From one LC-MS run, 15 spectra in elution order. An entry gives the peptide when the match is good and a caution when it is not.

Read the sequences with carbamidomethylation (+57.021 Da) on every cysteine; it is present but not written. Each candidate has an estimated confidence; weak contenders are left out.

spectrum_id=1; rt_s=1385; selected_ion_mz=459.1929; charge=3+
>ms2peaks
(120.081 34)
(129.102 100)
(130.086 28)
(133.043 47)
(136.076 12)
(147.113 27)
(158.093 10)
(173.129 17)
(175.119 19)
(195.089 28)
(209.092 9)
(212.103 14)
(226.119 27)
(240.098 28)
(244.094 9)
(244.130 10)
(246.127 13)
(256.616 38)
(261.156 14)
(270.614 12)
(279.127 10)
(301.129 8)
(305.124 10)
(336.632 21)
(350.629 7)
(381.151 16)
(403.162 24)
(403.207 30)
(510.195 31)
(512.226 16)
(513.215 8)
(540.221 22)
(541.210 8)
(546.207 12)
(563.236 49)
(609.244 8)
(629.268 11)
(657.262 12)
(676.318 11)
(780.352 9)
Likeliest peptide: QE(-h2o)YHCICGNGR, 85%; or another sequence or form, 15%
What each peak is: 563.236 [y5]; 133.043 [Imm-C(cam)]; 403.207 [y4]; 240.098 [b2]; 403.162 [b3]; 540.221 [b4]; 175.119 [y1]; 512.226 [a4]; 212.103 [a2]; 136.076 [Imm-Y]; 270.614 [b4^2]; 546.207 [y5-NH3]; 676.318 [y6]; 158.093 [y1-NH3]; 350.629 [b5^2]

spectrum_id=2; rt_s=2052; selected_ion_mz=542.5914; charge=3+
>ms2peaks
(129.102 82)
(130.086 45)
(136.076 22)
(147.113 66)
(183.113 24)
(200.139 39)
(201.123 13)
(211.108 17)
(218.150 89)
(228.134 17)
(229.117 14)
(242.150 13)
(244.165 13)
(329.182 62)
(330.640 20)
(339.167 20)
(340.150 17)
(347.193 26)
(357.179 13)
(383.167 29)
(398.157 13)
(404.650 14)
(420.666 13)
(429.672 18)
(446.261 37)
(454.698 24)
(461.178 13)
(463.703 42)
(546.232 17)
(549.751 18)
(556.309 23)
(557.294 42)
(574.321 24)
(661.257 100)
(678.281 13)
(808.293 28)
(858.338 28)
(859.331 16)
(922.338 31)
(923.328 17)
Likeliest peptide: QN(deam)RYDM(ox)NIQVEAK, 98%
What each peak is: 661.257 [b5-NH3]; 218.150 [y2]; 129.102 [y1-H2O]; 147.113 [y1]; 329.182 [y3-H2O]; 130.086 [y1-NH3]; 557.294 [y5-NH3]; 200.139 [y2-H2O]; 446.261 [y4]; 922.338 [b7-NH3]; 383.167 [b3-NH3]; 808.293 [b6-NH3]; 347.193 [y3]; 574.321 [y5]; 556.309 [y5-H2O]; 136.076 [Imm-Y]; 330.640 [b5-H2O^2]; 339.167 [int(QVE-H2O)]; 228.134 [int(NI)]; 211.108 [int(VE-H2O)]; 546.232 [b4-NH3]; 229.117 [int(VE)]; 404.650 [b6-NH3^2]; 461.178 [b7-H2O^2]; 678.281 [b5]; 201.123 [y2-NH3]; 357.179 [int(QVE)]; 242.150 [int(IQ)]

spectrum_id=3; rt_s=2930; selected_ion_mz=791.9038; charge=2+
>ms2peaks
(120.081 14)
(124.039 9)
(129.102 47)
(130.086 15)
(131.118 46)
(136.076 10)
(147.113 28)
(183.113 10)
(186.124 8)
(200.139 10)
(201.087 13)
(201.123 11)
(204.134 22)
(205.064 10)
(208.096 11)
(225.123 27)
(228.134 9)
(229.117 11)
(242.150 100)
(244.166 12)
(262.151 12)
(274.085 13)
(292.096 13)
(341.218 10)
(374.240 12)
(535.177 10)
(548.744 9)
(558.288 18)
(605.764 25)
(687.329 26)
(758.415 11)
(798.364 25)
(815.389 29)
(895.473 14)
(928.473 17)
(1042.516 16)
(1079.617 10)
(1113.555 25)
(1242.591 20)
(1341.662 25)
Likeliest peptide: LQVEANIQEDGT(-h2o)GVK, 45%; or LQVEANIQED(-h2o)GTGVK, 40%; or another sequence or form, 15%
Positional isomers that this scan does not fully resolve.
What each peak is, assuming the first: 242.150 [b2]; 129.102 [y1-H2O]; 815.389 [y8]; 147.113 [y1]; 225.123 [b2-NH3]; 687.329 [y7]; 1341.662 [y13]; 1113.555 [y11]; 798.364 [y8-NH3]; 1242.591 [y12]; 558.288 [y6]; 928.473 [y9]; 1042.516 [y10]; 130.086 [y1-NH3]; 201.087 [int(EA)]; 229.117 [int(VE)]; 201.123 [int(VE-CO)]; 341.218 [b3]; 200.139 [int(QV-CO)]; 228.134 [int(QV)]

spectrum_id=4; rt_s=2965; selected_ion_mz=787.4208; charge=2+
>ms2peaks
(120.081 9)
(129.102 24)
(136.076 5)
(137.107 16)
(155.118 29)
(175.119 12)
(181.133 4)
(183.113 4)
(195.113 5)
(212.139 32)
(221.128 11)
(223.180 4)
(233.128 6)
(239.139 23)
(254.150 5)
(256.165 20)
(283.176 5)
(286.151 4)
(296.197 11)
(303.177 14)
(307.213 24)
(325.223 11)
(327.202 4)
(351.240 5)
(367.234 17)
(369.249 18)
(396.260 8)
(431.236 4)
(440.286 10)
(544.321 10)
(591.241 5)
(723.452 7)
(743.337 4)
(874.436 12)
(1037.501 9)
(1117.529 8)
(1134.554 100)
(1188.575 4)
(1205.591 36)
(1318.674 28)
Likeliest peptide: (+26)-TKLAPYSNELQQR, 85%; or another sequence or form, 15%
What each peak is: 1134.554 [y9]; 1205.591 [y10]; 1318.674 [y11]; 239.139 [b2-NH3]; 256.165 [b2]; 369.249 [b3]; 303.177 [y2]; 175.119 [y1]; 874.436 [y7]; 440.286 [b4]; 544.321 [y4]; 1037.501 [y8]; 1117.529 [y9-NH3]; 351.240 [b3-H2O]; 136.076 [Imm-Y]; 591.241 [int(PYSNE)]; 431.236 [y3]; 286.151 [y2-NH3]

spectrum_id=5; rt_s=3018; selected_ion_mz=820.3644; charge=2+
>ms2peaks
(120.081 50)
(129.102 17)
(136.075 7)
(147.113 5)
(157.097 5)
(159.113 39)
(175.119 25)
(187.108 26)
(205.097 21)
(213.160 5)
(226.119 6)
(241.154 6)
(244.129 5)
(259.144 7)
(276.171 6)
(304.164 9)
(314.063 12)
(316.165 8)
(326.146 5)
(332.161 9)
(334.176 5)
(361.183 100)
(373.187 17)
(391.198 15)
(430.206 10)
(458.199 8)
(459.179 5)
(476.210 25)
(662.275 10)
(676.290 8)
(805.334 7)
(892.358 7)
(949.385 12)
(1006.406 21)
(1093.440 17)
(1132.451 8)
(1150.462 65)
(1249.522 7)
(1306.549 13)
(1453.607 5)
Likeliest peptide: SVFGVGSGGSEGE(me)DGER, 45%; or SVFGVGSGGSE(me)GEDGER, 40%
Positional isomers that this scan does not fully resolve.
What each peak is, assuming the first: 361.183 [y3]; 1150.462 [y12]; 120.081 [Imm-F]; 159.113 [a2]; 187.108 [b2]; 175.119 [y1]; 476.210 [y4]; 205.097 [int(FG)]; 1006.406 [y10]; 373.187 [b4-H2O]; 129.102 [int(GV-CO)]; 1093.440 [y11]; 391.198 [b4]; 1306.549 [y14]; 949.385 [y9]; 304.164 [y2]; 316.165 [b3-H2O]; 1132.451 [y12-H2O]; 458.199 [y4-H2O]; 676.290 [y6]; 892.358 [y8]; 1249.522 [y13]; 805.334 [y7]; 226.119 [int(VGS-H2O)]; 334.176 [b3]; 157.097 [int(GV)]; 244.129 [int(VGS)]; 1453.607 [y15]; 459.179 [y4-NH3]

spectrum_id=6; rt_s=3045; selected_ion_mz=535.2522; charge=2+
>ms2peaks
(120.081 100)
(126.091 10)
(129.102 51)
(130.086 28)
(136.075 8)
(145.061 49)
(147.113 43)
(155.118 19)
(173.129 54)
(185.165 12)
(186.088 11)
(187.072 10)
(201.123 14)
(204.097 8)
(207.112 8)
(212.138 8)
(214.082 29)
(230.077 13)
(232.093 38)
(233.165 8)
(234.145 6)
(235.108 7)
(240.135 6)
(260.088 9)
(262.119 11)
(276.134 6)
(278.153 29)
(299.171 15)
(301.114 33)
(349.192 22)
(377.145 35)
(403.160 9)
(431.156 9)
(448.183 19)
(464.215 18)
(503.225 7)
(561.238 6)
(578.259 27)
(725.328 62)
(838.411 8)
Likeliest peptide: SGSLFNN(deam)AMK, 95%
What each peak is: 120.081 [Imm-F]; 725.328 [y6]; 173.129 [int(SL-CO)]; 129.102 [y1-H2O]; 145.061 [b2]; 147.113 [y1]; 232.093 [b3]; 377.145 [int(FNN(deam))]; 301.114 [int(NN(deam)A)]; 278.153 [y2]; 214.082 [b3-H2O]; 130.086 [y1-NH3]; 578.259 [y5]; 349.192 [y3]; 448.183 [int(FNN(deam)A)]; 464.215 [y4]; 201.123 [int(SL)]; 230.077 [int(NN(deam))]; 262.119 [int(FN)]; 187.072 [int(N(deam)A)]; 204.097 [a3]; 838.411 [y7]; 561.238 [y5-NH3]

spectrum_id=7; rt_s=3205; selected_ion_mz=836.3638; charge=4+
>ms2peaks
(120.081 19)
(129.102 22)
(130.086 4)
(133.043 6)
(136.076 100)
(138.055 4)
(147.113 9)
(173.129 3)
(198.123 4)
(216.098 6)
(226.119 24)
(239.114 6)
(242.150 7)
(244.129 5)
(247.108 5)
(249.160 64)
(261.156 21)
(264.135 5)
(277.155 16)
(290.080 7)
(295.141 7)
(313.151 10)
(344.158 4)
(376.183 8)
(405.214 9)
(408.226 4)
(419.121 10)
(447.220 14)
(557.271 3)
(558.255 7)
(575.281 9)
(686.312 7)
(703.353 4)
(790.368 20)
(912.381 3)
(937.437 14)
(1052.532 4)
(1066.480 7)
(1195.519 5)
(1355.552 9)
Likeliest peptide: YLQYGSM(ox)CHNKYPQSICEEFSQQADNK via the M+1 peak, 85%; or another sequence or form, 15%
What each peak is: 136.076 [Imm-Y]; 249.160 [a2]; 226.119 [int(PQ)]; 129.102 [y1-H2O]; 261.156 [y2]; 790.368 [y7]; 120.081 [Imm-F]; 277.155 [b2]; 447.220 [y4]; 937.437 [y8]; 313.151 [int(PQS)]; 419.121 [int(CEE)]; 1355.552 [y11]; 405.214 [b3]; 147.113 [y1]; 575.281 [y5]; 376.183 [y3]; 290.080 [int(CE)]; 558.255 [y5-NH3]; 686.312 [y6-NH3]; 295.141 [int(PQS-H2O)]; 242.150 [int(LQ)]; 1066.480 [y9]; 216.098 [int(QS)]; 133.043 [Imm-C(cam)]; 1195.519 [y10]; 244.129 [y2-NH3]; 198.123 [int(PQ-CO)]; 344.158 [int(SQQ)]; 130.086 [y1-NH3]; 557.271 [y5-H2O]

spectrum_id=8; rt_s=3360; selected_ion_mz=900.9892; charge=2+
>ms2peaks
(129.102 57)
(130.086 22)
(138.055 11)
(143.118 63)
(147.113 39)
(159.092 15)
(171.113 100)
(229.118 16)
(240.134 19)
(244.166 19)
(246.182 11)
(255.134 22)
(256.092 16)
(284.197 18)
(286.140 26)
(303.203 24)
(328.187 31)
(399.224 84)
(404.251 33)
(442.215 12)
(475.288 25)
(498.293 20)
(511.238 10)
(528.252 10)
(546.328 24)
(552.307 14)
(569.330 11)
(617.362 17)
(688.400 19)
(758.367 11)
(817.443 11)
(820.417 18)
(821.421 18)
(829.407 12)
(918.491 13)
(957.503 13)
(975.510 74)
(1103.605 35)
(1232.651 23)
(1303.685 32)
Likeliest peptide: AVLDVAEKGTEAAAATGVK, 75%; or another sequence or form, 25%
What each peak is: 171.113 [b2]; 399.224 [b4]; 975.510 [y11]; 143.118 [a2]; 129.102 [y1-H2O]; 147.113 [y1]; 1103.605 [y12]; 404.251 [y4]; 1303.685 [y14]; 328.187 [int(VLD)]; 286.140 [int(DVA)]; 475.288 [y5]; 546.328 [y6]; 303.203 [y3]; 1232.651 [y13]; 130.086 [y1-NH3]; 498.293 [b5]; 688.400 [y8]; 284.197 [b3]; 617.362 [y7]; 229.118 [int(LD)]; 552.307 [y12^2]; 957.503 [y11-H2O]; 918.491 [y10]; 246.182 [y2]; 569.330 [b6]; 817.443 [y9]

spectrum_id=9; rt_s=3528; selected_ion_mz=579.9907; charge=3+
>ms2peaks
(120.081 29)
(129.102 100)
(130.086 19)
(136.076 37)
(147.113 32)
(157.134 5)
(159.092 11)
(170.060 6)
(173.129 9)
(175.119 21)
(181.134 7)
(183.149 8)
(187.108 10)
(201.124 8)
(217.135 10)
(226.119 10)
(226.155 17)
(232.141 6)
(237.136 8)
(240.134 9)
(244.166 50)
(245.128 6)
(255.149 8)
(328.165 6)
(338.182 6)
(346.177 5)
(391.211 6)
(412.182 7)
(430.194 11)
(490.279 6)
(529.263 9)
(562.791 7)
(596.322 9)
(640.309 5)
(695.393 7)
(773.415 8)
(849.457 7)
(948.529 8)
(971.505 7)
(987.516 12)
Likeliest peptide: KEGN(deam)VPFTLHVATVPK, 90%
What each peak is: 129.102 [y1-H2O]; 244.166 [y2]; 147.113 [y1]; 120.081 [Imm-F]; 130.086 [y1-NH3]; 226.155 [y2-H2O]; 987.516 [b9]; 430.194 [b4]; 240.134 [b2-H2O]; 596.322 [int(PFTLH)]; 529.263 [b5]; 562.791 [b10^2]; 695.393 [int(PFTLHV)]; 412.182 [b4-H2O]; 328.165 [int(PFT-H2O)]; 346.177 [int(PFT)]

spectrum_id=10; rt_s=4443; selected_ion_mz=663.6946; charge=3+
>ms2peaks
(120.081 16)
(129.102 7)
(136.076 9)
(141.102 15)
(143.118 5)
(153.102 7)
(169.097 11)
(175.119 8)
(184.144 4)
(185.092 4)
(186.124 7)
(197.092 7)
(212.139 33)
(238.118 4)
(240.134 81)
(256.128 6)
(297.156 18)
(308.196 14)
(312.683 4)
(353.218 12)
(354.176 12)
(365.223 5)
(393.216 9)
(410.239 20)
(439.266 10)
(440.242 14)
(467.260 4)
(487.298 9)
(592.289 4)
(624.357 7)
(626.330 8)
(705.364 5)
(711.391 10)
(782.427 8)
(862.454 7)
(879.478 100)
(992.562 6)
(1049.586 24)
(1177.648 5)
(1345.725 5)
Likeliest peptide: (+26)-VNLGFSPAQGLPASHAQLR, 90%
What each peak is: 879.478 [y8]; 240.134 [b2]; 212.139 [a2]; 1049.586 [y10]; 410.239 [b4]; 297.156 [int(PAQ)]; 120.081 [Imm-F]; 141.102 [int(PA-CO)]; 440.242 [y8^2]; 353.218 [b3]; 354.176 [int(PAQG)]; 169.097 [int(PA)]; 711.391 [y6]; 393.216 [b4-NH3]; 487.298 [y4]; 782.427 [y7]; 175.119 [y1]; 626.330 [b6-H2O]; 862.454 [y8-NH3]; 624.357 [y5]; 256.128 [int(SPA)]; 992.562 [y9]; 1177.648 [y11]; 1345.725 [y13]; 312.683 [y5^2]; 238.118 [int(SPA-H2O)]; 185.092 [int(SP)]; 467.260 [int(PAQGL)]

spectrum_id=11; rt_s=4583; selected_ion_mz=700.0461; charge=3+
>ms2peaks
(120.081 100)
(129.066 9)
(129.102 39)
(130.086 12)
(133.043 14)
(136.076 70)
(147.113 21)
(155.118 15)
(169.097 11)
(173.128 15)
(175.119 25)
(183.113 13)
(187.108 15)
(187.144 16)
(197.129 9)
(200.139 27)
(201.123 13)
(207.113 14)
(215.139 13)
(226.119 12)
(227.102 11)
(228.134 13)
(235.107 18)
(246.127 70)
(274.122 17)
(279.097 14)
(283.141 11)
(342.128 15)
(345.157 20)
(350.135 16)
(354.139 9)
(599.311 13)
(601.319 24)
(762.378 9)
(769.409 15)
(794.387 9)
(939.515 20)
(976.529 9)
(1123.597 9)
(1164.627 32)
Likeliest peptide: VTFDRPFLFVIYSHEVK via the M+1 peak, 90%
What each peak is: 120.081 [Imm-F]; 136.076 [Imm-Y]; 129.102 [y1-H2O]; 147.113 [y1]; 173.128 [a2]; 599.311 [y5]; 183.113 [b2-H2O]; 201.123 [b2]; 130.086 [y1-NH3]; 1123.597 [b9]; 762.378 [y6]; 976.529 [b8]; 354.139 [int(SHE)]

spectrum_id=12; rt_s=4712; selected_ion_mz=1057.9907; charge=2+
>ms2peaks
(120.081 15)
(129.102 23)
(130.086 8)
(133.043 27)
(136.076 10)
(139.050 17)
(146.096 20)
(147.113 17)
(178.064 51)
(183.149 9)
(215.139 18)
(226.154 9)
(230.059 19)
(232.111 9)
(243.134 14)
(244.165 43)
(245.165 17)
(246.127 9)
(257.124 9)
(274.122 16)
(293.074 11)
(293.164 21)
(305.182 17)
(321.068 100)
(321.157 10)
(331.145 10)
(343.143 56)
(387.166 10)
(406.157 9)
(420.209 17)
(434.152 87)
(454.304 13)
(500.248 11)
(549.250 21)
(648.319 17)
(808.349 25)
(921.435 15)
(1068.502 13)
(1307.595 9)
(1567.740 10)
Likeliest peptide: CCLLSGVQQFLCVEDSAK via the M+1 peak, 99%
What each peak is: 321.068 [b2]; 434.152 [b3]; 133.043 [a1]; 808.349 [y7]; 129.102 [y1-H2O]; 549.250 [y5]; 147.113 [y1]; 305.182 [y3]; 648.319 [y6]; 420.209 [y4]; 274.122 [int(CL)]; 921.435 [y8]; 120.081 [Imm-F]; 1068.502 [y9]; 293.074 [a2]; 1567.740 [y14]; 257.124 [int(QQ)]; 406.157 [a3]; 246.127 [int(CL-CO)]; 1307.595 [y11-NH3]; 130.086 [y1-NH3]

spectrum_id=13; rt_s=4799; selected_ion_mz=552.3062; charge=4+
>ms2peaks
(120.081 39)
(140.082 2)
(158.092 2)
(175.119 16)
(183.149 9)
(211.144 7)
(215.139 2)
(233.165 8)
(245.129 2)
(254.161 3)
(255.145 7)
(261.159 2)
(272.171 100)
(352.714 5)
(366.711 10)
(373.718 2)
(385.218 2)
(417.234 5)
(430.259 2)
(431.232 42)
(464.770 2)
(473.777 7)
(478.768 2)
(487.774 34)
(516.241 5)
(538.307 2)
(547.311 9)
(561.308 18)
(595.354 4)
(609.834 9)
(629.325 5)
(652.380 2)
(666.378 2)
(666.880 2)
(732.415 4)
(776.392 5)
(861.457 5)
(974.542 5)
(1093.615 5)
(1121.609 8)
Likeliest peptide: DLRPLHELPVSYIQDPRR via the M+2 peak, 90%
What each peak is: 431.232 [b7^2]; 487.774 [b8^2]; 175.119 [y1]; 366.711 [b6^2]; 861.457 [b7]; 974.542 [b8]; 595.354 [b5]; 732.415 [b6]; 158.092 [y1-NH3]; 385.218 [b3]; 478.768 [b8-H2O^2]

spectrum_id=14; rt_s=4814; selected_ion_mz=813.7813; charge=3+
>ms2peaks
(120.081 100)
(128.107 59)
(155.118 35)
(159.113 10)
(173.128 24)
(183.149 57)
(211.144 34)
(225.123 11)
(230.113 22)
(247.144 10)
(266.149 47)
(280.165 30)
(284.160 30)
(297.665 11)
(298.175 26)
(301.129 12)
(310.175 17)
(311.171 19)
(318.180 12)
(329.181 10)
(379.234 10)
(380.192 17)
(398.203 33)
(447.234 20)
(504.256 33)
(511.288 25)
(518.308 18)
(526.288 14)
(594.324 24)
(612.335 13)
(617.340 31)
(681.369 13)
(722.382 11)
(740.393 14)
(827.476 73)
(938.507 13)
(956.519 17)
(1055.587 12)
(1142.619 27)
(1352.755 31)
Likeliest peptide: (ac)-LQGGLTQLSFPLSVEPILGHYK, 90%
What each peak is: 120.081 [Imm-F]; 827.476 [y7]; 128.107 [a1]; 183.149 [int(PL-CO)]; 266.149 [b2-H2O]; 211.144 [int(PL)]; 398.203 [b4]; 504.256 [y4]; 1352.755 [y12]; 617.340 [y5]; 284.160 [b2]; 280.165 [int(PLS-H2O)]; 1142.619 [y10]; 298.175 [int(PLS)]; 511.288 [b5]; 594.324 [b6-H2O]; 230.113 [int(TQ)]; 447.234 [y3]; 311.171 [int(QLS-H2O)]; 518.308 [int(PILGH)]; 380.192 [b4-H2O]; 310.175 [y2]; 956.519 [y8]; 526.288 [int(PLSVE)]; 740.393 [b7]; 938.507 [y8-H2O]; 681.369 [int(PILGHY)]; 612.335 [b6]; 301.129 [int(HY)]; 1055.587 [y9]; 722.382 [b7-H2O]; 329.181 [int(QLS)]

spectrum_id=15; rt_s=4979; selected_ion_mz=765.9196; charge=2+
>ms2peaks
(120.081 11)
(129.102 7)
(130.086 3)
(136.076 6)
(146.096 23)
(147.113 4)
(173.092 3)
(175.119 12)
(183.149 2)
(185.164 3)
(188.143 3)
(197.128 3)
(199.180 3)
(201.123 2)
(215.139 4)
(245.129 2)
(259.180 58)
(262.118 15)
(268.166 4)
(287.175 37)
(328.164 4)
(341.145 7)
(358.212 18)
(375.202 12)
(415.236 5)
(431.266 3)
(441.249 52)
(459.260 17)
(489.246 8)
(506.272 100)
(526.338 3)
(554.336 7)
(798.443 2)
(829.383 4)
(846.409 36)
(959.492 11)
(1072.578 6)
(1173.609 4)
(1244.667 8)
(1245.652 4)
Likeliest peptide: (+26)-LFATLLPQDPSFR, 90%
What each peak is: 506.272 [y4]; 259.180 [a2]; 441.249 [b4-H2O]; 287.175 [b2]; 846.409 [y7]; 358.212 [b3]; 459.260 [b4]; 175.119 [y1]; 959.492 [y8]; 120.081 [Imm-F]; 1244.667 [y11]; 489.246 [y4-NH3]; 554.336 [b5-H2O]; 341.145 [int(PQD)]; 1072.578 [y9]; 215.139 [int(TL)]; 829.383 [y7-NH3]; 197.128 [int(TL-H2O)]; 431.266 [a4]; 173.092 [int(AT)]

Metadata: The peptides come from proteins digested with trypsin. Source instrument: Q Exactive.